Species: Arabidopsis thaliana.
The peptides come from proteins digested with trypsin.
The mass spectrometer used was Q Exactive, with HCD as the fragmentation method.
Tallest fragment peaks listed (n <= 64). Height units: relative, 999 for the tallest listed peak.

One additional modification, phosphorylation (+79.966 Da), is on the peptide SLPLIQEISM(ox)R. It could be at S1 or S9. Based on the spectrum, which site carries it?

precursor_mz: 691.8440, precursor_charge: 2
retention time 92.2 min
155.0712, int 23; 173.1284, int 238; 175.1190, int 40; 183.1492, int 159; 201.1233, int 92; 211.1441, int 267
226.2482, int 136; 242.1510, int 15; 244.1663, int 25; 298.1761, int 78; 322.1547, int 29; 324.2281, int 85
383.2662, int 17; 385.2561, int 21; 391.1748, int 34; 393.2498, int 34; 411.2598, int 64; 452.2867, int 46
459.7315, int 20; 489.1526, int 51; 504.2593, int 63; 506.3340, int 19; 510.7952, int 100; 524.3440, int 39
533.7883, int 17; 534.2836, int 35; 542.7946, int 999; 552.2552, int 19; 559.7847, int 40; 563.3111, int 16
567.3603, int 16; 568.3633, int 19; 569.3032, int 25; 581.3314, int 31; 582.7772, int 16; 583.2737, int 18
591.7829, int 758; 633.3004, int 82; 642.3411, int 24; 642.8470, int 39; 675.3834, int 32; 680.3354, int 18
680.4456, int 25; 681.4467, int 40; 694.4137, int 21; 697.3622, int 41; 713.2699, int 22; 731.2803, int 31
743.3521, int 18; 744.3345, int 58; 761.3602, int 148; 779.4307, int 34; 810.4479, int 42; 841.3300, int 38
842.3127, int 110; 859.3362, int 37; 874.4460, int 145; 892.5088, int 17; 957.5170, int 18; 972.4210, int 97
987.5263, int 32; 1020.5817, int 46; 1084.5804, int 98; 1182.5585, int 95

There is a fit between y9++ at 591.7829, y7 at 972.4210 and y9 at 1182.5585 and S9, and none between y9++ at 591.7829, y7 at 972.4210 and y9 at 1182.5585 and S1. The site of modification is S9; the peptide is SLPLIQEIS(ph)M(ox)R.

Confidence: almost certain
Ion assignments: a2 (173.1284), y1 (175.1190), internal LP-CO (183.1492), b2 (201.1233), internal LP (211.1441), internal IQ (242.1510), b3 (298.1761), y2 (322.1547), internal LPL (324.2281), a4 (383.2662), y3-H3PO4 (391.1748), b4-H2O (393.2498), b4 (411.2598), internal PLIQ (452.2867), y3 (489.1526), y4-H3PO4 (504.2593), b5-H2O (506.3340), b5 (524.3440), y9-H3PO4++ (542.7946), y9-CH4SO++ (559.7847), internal PLIQE (581.3314), y9-H2O++ (582.7772), y9-NH3++ (583.2737), y9++ (591.7829), y5-H3PO4 (633.3004), p-H3PO4++ (642.8470), internal PLIQEI (694.4137), y5-H2O (713.2699), y5 (731.2803), y6-H3PO4 (761.3602), y6-H2O (841.3300), y6-NH3 (842.3127), y6 (859.3362), y7-H3PO4 (874.4460), y7 (972.4210), y8-H3PO4 (987.5263), y9-H3PO4 (1084.5804), y9 (1182.5585)